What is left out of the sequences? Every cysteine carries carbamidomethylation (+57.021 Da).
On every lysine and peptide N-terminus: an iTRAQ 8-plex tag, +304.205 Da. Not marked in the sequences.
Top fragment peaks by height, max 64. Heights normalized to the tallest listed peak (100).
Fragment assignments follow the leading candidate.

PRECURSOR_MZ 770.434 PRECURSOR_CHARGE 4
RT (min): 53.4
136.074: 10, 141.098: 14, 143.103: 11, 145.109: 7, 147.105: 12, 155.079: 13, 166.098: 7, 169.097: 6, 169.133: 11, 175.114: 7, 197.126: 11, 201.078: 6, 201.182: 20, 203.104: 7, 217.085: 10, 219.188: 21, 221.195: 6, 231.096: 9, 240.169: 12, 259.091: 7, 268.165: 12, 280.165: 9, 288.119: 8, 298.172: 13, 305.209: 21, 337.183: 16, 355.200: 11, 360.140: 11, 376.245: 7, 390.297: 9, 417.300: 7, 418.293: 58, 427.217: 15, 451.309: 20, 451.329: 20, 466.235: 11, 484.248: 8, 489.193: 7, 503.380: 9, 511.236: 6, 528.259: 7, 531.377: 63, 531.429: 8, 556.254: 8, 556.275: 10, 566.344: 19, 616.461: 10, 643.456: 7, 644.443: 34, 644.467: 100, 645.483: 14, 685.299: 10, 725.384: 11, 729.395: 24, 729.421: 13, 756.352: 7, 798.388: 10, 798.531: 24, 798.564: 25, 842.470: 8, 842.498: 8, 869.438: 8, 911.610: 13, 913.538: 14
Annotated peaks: 566.344: y2 +DK | 729.421: y3 +Y | 842.498: y4 +L | 913.538: y5 +A | 418.293: b1 +I | 531.377: b2 +L | 644.467: b3 +I | 798.531: b5 +PG | 911.610: b6 +I | 390.297: a1 | 503.380: a2 | 616.461: a3 | 268.165: internal-IPG | 288.119: internal-SEA | 355.200: internal-PGIS | 360.140: internal-TEE | 427.217: internal-PVTE | 685.299: internal-PVTEEE | 136.074: immonium Y
Likeliest peptide: ILIPGISEAVAPVTEEELALYDK
Assignment confidence: 90%
Mods: only the fixed ones; Calculated mass: 3077.7361 Da; Explained intensity: 44%; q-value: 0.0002; Precursor neutral mass: 3077.707 Da; Order taken from the database: P4-G5, S7-L18, D22-K23

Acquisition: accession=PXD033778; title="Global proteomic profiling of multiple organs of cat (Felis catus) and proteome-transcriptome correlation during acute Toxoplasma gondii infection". The biological source of the sample is Felis catus. Sample details: time: 7 days post-infection. Protease for the digest: trypsin. Run on TripleTOF 5600.